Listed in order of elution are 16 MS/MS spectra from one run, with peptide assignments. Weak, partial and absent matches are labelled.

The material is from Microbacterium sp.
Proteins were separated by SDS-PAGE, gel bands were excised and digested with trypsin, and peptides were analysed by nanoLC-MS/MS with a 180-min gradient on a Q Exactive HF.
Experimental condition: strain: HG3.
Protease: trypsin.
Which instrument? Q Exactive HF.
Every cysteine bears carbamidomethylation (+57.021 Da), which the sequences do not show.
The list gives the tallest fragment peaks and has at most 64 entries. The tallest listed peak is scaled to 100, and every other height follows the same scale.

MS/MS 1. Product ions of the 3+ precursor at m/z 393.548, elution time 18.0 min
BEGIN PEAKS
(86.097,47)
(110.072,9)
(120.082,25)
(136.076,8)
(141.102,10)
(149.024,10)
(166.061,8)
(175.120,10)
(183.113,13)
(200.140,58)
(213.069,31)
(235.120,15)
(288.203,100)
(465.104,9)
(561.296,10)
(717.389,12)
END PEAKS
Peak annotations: 86.097 is Imm-L/I, 110.072 is Imm-H, 175.120 is y1, 200.140 is a2, 235.120 is internal PH, 288.203 is y2, 561.296 is y5, 717.389 is y7
Peptide call: NLPHGVASDIR
Reliability: moderate

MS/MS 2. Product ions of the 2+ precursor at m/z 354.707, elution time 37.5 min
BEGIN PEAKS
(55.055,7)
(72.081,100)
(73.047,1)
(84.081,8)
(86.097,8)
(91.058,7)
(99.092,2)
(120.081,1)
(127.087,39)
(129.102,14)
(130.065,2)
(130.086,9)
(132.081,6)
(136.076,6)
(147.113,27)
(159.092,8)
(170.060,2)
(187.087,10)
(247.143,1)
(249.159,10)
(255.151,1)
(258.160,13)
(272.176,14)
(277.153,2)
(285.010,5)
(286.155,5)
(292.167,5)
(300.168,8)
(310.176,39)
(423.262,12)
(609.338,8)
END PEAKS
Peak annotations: no assignments
Peptide call: none found

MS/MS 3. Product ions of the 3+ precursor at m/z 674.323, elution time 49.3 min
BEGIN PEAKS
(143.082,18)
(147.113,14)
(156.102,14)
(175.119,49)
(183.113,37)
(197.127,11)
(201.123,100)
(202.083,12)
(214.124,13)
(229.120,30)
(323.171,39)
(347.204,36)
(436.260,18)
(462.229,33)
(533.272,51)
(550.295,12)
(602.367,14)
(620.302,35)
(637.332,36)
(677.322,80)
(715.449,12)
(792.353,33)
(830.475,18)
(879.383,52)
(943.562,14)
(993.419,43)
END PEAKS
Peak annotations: no assignments
Peptide call: no reliable match

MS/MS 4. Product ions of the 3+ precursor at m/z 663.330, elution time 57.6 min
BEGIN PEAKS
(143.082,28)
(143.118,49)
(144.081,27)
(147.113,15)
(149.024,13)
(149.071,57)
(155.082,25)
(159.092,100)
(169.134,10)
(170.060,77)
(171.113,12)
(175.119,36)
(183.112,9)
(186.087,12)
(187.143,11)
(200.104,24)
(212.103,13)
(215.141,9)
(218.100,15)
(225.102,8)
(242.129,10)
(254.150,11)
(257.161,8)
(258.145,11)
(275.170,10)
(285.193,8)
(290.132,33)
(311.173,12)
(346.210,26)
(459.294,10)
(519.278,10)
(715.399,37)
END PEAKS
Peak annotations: no assignments
Peptide call: no peptide assigned

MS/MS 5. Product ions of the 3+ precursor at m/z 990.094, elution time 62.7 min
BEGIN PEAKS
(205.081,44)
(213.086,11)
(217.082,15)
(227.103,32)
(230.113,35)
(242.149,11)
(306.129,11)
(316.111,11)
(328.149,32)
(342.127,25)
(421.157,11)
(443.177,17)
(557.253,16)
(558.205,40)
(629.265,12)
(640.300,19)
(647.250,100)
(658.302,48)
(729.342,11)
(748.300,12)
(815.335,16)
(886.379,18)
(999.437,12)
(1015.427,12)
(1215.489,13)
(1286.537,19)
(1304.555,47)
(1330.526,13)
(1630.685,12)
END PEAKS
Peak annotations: no assignments
Peptide call: no reliable match

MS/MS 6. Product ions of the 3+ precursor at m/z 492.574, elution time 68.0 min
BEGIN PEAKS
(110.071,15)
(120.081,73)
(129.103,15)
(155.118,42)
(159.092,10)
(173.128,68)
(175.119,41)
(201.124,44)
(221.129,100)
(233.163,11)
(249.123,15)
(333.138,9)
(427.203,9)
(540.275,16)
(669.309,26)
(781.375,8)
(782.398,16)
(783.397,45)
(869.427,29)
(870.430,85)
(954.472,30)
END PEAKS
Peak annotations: no assignments
Peptide call: no confident match

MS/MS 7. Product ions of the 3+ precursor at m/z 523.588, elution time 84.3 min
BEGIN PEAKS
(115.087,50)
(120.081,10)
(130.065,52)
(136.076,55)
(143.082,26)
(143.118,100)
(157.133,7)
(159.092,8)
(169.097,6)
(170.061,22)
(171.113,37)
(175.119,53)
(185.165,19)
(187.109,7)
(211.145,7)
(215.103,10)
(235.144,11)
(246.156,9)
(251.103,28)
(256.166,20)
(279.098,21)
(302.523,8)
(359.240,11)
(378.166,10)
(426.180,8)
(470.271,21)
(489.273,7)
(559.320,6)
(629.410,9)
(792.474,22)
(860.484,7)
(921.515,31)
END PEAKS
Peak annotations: no assignments
Peptide call: unknown

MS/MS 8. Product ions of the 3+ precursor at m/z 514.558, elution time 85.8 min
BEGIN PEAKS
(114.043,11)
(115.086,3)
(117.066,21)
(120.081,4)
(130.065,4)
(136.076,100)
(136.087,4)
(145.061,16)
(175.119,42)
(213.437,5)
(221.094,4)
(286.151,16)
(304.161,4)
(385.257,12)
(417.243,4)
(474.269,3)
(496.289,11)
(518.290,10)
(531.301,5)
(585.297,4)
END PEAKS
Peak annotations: no assignments
Peptide call: no confident match

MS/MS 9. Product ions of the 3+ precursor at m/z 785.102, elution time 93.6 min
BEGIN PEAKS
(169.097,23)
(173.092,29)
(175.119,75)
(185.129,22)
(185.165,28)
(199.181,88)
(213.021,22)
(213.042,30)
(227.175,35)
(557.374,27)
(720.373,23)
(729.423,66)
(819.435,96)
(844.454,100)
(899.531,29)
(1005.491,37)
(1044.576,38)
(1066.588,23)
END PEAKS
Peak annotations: no assignments
Peptide call: no peptide assigned
Part of the spectrum fits: IIEKPELWGLESIDGDALVVR (3+, m/z 784.76): 175.119 is y1, 227.175 is b2, 557.374 is y5, 729.423 is y7, 844.454 is y8, 1044.576 is y10, 1066.588 is b9

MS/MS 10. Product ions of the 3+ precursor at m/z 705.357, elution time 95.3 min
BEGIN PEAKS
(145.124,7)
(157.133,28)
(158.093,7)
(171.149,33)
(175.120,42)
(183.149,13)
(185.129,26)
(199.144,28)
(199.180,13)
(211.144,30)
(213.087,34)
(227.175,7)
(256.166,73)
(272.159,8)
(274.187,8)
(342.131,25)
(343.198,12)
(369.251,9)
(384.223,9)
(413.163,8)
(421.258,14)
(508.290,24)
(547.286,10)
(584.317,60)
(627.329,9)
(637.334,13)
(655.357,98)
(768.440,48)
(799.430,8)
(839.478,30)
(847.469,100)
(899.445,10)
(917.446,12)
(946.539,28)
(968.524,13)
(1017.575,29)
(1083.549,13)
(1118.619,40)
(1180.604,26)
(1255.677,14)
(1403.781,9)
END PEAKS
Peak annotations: no assignments
Peptide call: no reliable match
Part of the spectrum fits: AAILASLAFHTAVPLEAVYR (3+, m/z 705.06): 175.120 is y1, 256.166 is b3, 369.251 is b4, 508.290 is y4, 637.334 is y5, 847.469 is y7, 946.539 is y8, 1017.575 is y9, 1118.619 is y10, 1255.677 is y11

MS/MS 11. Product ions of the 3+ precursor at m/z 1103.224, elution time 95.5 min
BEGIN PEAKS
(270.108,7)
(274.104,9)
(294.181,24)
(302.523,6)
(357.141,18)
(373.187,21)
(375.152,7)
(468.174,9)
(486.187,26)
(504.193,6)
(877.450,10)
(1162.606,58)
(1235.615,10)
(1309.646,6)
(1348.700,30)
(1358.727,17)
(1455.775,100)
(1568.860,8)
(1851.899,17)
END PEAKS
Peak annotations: no assignments
Peptide call: no confident match
Part of the spectrum fits: SEGTEPFQVAAAGGHAEVLPPVPGYLEVELDK (3+, m/z 1102.89): 274.104 is b3, 375.152 is b4, 504.193 is b5, 1162.606 is y10, 1358.727 is y12, 1455.775 is y13, 1568.860 is y14, 1851.899 is b19

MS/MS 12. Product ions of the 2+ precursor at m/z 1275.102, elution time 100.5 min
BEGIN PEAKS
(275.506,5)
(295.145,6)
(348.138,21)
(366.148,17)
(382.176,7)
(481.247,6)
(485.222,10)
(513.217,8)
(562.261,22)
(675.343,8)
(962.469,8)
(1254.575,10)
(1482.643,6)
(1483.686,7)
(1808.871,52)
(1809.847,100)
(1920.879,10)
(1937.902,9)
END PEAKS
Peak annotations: no assignments
Peptide call: no peptide assigned
Part of the spectrum fits: MSFFVQPTQEVYEGMVIGENSR (2+, m/z 1274.60): 366.148 is b3, 513.217 is b4, 562.261 is y5, 675.343 is y6, 962.469 is y9, 1254.575 is y11

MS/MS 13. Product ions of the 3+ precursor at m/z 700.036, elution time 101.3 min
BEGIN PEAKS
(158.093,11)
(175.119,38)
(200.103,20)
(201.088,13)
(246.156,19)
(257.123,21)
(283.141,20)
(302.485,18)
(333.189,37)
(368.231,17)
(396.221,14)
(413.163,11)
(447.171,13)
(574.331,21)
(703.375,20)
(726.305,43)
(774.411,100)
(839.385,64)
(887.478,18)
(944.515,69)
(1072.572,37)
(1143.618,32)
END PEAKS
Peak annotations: no assignments
Peptide call: no reliable match

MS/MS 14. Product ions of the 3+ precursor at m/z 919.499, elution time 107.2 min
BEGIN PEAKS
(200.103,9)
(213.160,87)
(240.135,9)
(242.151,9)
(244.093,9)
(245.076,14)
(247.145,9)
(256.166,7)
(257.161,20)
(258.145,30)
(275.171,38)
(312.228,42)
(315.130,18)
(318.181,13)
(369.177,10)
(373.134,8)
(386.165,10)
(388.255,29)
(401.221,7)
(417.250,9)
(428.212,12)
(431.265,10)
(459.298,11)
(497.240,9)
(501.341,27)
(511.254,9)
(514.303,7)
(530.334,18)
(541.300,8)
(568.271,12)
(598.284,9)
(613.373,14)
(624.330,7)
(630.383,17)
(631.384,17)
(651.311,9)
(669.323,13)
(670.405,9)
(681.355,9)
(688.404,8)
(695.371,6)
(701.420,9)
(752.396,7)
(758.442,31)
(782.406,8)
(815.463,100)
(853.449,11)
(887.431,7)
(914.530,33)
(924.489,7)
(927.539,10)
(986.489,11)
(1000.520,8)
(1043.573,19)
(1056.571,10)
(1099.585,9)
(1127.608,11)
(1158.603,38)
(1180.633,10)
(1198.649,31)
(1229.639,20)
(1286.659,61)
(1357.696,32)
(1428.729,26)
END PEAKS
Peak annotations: no assignments
Peptide call: no peptide assigned

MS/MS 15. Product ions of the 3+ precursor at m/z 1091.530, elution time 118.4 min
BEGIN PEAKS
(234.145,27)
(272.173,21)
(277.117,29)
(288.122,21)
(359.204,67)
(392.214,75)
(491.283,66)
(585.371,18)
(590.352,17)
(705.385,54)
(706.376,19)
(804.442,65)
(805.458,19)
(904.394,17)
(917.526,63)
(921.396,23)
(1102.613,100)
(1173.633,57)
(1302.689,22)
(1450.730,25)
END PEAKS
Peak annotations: no assignments
Peptide call: not identified
Part of the spectrum fits: TADAGDYNLGQELTVDGTFEAGQLVDVVGTSK (3+, m/z 1090.86): 234.145 is y2, 392.214 is y4, 491.283 is y5, 590.352 is y6, 804.442 is y8, 917.526 is y9, 921.396 is b9, 1102.613 is y11, 1302.689 is y13

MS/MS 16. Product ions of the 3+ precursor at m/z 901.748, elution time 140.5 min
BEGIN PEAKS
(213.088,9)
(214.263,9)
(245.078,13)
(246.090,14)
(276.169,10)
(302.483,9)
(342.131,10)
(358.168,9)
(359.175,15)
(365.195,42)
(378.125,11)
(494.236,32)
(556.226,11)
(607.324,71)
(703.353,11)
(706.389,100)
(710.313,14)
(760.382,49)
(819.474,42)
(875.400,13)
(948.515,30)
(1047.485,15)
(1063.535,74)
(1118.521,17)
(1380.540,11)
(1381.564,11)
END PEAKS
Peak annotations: no assignments
Peptide call: unidentified